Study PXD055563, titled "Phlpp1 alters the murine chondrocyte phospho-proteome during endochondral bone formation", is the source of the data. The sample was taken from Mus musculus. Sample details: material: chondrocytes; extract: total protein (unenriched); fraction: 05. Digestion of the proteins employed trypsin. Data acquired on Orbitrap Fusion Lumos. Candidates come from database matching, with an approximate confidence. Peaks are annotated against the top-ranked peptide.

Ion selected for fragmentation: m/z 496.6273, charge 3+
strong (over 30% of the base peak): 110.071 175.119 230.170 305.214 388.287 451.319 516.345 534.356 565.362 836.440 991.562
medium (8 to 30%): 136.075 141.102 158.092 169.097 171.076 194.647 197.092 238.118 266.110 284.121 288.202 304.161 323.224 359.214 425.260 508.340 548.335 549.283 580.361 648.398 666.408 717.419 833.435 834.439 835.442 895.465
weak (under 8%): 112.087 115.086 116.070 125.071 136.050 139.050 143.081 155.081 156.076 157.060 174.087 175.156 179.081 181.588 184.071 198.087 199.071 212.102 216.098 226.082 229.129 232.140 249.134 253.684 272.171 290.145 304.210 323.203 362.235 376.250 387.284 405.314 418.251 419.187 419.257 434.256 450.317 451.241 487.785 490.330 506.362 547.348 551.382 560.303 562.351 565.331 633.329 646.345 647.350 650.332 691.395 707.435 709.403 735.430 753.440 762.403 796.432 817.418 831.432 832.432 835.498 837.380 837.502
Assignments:
* 451.319 = y1
* 565.362 = y2
* 666.408 = y3
* 753.440 = y4
* 534.356 = b2
* 648.398 = b3
* 735.430 = b4
* 547.348 = y2-18
* 548.335 = y2-17
* 516.345 = b2-18
* 717.419 = b4-18
* 359.214 = b4-18^2
* 405.314 = a1
* 506.362 = a2
* 707.435 = a4
* 305.214 = cleaved tag
Match: K(tmtpro)TNSSTNK(tmtpro) (90%)
Molecular formula: C50[13C]14H112N14[15N]4O21 | Monoisotopic mass: 1486.8601 Da | Precursor error: +0.0 ppm | Cleavages seen: 6 of 7 | From protein: von Willebrand factor A domain-containing protein 5A (Vwa5a, Q99KC8) | Position in protein: 666-673 | Protein's organism: Mus musculus | Stretches of unproven order: K1-T2